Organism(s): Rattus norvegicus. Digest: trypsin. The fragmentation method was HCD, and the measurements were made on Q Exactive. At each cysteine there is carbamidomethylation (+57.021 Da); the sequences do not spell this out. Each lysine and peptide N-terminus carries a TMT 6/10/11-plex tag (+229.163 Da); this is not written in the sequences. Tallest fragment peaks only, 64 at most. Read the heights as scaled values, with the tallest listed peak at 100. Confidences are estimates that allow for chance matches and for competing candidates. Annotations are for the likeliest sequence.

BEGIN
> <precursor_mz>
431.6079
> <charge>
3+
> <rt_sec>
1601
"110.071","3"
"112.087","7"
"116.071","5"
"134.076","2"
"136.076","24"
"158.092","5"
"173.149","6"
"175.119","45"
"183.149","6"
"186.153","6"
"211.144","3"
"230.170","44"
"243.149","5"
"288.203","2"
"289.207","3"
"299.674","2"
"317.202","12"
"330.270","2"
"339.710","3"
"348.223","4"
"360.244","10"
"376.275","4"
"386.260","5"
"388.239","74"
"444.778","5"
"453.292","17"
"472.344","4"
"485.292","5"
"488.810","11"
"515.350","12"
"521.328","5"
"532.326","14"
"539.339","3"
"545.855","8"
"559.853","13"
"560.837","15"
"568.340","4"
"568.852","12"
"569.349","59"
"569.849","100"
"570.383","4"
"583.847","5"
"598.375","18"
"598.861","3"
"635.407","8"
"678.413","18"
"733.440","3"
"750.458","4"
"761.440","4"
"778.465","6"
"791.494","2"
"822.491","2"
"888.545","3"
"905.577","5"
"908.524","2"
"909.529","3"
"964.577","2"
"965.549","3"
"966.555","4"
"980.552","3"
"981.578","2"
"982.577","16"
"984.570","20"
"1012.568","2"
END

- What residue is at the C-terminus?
  R, arginine.

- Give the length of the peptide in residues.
  Its length is 7 residues.

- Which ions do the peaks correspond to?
  y1 175.119, y3^2 348.223, y5 905.577, y5^2 453.292, y6^2 488.810, b1 317.202, b2 388.239, b3 485.292, b4 598.375, b5 761.440, b6^2 559.853, y1-17 158.092, y2-17 515.350, y3-17 678.413, y3-17^2 339.710, y4-17 791.494, y5-17 888.545, y5-17^2 444.778, a1 289.207, a2 360.244, a4 570.383, a5 733.440, internal PI-28 183.149, internal PI 211.144, internal YK 521.328, imm(R-17) 112.087, imm(Y) 136.076, intact tag 230.170

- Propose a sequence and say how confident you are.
    SAPIYKR: 99%

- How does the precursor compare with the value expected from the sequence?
  The mass error is +0.1 ppm, as the calculated m/z is 431.6079.

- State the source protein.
  DIS3 homolog, exosome endoribonuclease and 3'-5' exoribonuclease (Dis3, F7EPZ4), residues 171 to 177.